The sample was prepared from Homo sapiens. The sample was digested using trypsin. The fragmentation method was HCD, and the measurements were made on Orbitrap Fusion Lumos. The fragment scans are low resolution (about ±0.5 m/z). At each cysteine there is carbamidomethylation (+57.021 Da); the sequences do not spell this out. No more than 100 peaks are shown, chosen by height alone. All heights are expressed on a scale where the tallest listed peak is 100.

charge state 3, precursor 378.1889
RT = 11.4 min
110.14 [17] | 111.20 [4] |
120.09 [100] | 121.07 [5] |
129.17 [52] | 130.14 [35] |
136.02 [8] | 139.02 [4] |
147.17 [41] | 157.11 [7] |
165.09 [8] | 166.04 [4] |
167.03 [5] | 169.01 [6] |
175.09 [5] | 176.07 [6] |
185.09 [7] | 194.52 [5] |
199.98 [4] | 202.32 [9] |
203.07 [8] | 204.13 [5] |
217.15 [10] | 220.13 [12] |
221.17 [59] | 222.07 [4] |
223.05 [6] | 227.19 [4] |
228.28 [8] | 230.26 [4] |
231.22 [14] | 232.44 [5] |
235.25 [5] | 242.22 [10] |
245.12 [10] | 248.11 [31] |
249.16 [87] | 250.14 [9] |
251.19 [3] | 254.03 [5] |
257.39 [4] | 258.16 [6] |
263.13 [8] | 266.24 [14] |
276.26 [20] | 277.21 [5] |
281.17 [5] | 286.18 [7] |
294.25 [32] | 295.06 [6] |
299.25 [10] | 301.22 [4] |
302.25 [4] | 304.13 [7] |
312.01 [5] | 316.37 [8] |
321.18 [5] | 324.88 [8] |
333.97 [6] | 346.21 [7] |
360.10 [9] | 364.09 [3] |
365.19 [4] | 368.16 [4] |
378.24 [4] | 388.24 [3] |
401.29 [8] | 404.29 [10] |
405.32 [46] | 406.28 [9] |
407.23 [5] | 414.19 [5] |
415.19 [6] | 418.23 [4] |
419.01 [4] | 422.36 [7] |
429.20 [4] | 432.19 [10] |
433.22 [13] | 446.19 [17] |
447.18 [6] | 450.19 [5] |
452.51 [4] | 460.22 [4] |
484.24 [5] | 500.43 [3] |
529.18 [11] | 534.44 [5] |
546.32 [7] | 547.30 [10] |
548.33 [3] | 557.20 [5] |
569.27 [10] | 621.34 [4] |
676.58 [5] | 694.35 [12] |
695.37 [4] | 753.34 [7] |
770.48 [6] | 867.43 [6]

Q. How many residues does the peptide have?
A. The peptide is 9 residues long.

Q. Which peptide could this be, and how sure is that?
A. {"QHPSNFQFK": "99%"}

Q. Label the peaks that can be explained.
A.
Imm-H	110.14
Imm-F	120.09
y1-H2O	129.17
y1	147.17
b2-H2O	248.11
b2-NH3	249.16
b2	266.24
y2	294.25
y3-H2O	404.29
y3	422.36
b4-H2O	432.19
b4	450.19
y4	569.27
y6	770.48
y7	867.43

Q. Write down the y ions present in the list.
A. y1, y2, y3, y4, y6 and y7.

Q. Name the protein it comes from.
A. Nebulin (NEB, P20929), residues 2206 to 2214.

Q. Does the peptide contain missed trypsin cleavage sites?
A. Zero.

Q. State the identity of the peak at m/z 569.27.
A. At m/z 569.27: y4, corresponding to the last 4 residues (FQFK), charge 1+.